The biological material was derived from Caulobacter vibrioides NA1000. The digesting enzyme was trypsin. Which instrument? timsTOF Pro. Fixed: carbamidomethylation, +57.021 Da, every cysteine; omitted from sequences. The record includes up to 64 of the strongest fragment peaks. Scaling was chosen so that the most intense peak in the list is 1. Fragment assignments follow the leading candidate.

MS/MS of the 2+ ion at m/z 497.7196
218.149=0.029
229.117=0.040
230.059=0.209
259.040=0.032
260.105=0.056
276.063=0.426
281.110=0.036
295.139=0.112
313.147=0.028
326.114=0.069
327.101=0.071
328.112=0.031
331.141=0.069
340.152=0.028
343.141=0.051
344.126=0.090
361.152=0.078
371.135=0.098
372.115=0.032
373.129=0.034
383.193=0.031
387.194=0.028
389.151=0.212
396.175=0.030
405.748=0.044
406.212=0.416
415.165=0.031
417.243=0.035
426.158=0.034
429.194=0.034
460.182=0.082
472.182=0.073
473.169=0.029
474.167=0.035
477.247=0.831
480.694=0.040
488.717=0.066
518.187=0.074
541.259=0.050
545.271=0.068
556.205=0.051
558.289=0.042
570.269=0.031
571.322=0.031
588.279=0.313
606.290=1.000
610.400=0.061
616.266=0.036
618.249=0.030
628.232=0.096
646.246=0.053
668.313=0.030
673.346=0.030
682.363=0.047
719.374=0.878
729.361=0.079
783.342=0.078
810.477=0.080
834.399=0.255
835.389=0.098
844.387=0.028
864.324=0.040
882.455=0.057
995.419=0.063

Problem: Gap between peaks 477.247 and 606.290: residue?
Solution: Subtraction gives 129.043, which matches the residue mass of glutamate (E) (129.043).

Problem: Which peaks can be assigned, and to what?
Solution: 218.149 y2, 406.212 y4, 477.247 y5, 606.290 y6, 719.374 y7, 834.399 y8, 276.063 b2, 389.151 b3, 518.187 b4, 646.246 b6, 588.279 y6-H2O, 295.139 y6-NH3++, 371.135 b3-H2O, 628.232 b6-H2O, 361.152 a3, 618.249 a6, 488.717 prec-H2O++, 229.117 int(DL), 260.105 int(AGM), 331.141 int(AGMA), 429.194 int(DLEA)

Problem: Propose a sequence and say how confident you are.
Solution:
* CDLEAGMAK, probability 0.99